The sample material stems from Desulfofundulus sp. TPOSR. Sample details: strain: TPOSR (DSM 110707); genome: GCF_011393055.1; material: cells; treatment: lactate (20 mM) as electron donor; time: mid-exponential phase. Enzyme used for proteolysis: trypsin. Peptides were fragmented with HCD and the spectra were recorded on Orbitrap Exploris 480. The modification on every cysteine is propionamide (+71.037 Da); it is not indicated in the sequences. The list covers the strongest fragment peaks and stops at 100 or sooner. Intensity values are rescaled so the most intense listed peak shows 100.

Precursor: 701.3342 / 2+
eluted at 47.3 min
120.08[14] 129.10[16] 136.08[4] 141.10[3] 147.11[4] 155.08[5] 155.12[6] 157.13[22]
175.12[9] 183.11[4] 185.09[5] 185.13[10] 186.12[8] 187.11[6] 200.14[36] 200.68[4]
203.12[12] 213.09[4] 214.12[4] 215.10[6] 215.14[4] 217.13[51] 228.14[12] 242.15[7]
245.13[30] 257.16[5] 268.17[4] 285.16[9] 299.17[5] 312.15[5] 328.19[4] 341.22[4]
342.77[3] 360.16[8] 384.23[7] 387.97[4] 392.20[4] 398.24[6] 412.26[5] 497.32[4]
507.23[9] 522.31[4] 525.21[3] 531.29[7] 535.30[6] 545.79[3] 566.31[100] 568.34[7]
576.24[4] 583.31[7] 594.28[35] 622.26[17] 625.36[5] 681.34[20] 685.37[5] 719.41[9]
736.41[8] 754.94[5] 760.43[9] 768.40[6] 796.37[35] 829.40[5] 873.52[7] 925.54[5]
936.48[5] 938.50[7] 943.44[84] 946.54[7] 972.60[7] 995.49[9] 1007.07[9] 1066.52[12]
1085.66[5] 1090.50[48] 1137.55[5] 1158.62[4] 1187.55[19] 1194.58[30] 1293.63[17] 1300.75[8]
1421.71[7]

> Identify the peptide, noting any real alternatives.
VDPFFDDPFFR [0.99]

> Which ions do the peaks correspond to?
m/z 120.08: imm(F)
m/z 175.12: y1
m/z 187.11: a2
m/z 215.10: b2
m/z 312.15: b3
m/z 360.16: internal-DPF
m/z 392.20: internal-PFF
m/z 566.31: y4
m/z 594.28: y9²⁺
m/z 622.26: internal-PFFDD
m/z 681.34: y5
m/z 796.37: y6
m/z 943.44: y7
m/z 1090.50: y8
m/z 1187.55: y9
Likely also present: LAGGVAVIQVGAATETEMKEK [z=3] - y1 147.11, b2 185.13, b3 242.15, b4 299.17, b5 398.24, b7 568.34, y10 1137.55, y11 1194.58, y12 1293.63